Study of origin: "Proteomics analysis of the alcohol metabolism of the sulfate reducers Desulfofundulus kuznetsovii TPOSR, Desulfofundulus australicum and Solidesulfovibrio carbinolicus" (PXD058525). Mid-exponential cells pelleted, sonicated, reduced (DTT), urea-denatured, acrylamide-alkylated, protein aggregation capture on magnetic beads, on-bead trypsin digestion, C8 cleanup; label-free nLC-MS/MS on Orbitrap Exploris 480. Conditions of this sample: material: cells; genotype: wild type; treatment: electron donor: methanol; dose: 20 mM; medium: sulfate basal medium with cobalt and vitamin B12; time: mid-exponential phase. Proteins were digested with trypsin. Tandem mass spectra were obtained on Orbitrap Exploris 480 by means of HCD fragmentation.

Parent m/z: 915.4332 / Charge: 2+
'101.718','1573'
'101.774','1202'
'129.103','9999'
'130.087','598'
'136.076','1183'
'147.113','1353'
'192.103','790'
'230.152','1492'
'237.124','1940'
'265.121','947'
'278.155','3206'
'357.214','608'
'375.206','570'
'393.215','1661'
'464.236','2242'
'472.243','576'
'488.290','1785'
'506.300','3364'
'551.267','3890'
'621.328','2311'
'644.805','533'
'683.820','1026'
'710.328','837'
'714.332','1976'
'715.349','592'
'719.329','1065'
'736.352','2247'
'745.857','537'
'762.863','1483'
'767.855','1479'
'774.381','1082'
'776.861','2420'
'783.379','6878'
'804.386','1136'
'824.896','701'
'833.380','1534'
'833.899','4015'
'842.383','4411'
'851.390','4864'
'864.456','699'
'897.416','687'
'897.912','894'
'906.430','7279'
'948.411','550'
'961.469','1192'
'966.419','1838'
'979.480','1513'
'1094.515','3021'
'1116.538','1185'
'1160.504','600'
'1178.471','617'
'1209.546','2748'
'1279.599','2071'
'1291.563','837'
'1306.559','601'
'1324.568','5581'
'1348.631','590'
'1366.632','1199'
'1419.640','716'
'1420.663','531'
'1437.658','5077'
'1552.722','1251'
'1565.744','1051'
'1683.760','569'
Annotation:
147.113 y1
278.155 y2
464.236 y3
551.267 y4
714.332 y5
851.390 y6
966.419 y7
1094.515 y8
1209.546 y9
1324.568 y10
1437.658 y11
719.329 y11^2+
1565.744 y12
783.379 y12^2+
833.899 y13^2+
265.121 b2
393.215 b3
506.300 b4
621.328 b5
736.352 b6
864.456 b7
979.480 b8
1116.538 b9
1279.599 b10
1366.632 b11
683.820 b11^2+
1552.722 b12
776.861 b12^2+
1683.760 b13
842.383 b13^2+
129.103 y1-H2O
130.087 y1-NH3
833.380 y6-H2O
948.411 y7-H2O
1306.559 y10-H2O
1419.640 y11-H2O
710.328 y11-H2O^2+
774.381 y12-H2O^2+
824.896 y13-H2O^2+
375.206 b3-H2O
488.290 b4-H2O
961.469 b8-H2O
1348.631 b11-H2O
767.855 b12-H2O^2+
237.124 a2
906.430 parent-H2O^2+
230.152 int(TK)
357.214 int(KLD)
472.243 int(KLDD)
136.076 immonium Y
Best match: YTKLDDKDHYSWMK
Match confidence: very strong, 99%
Modified residues: none; Elemental formula: C83H120N20O25S; Neutral mass: 1828.852 Da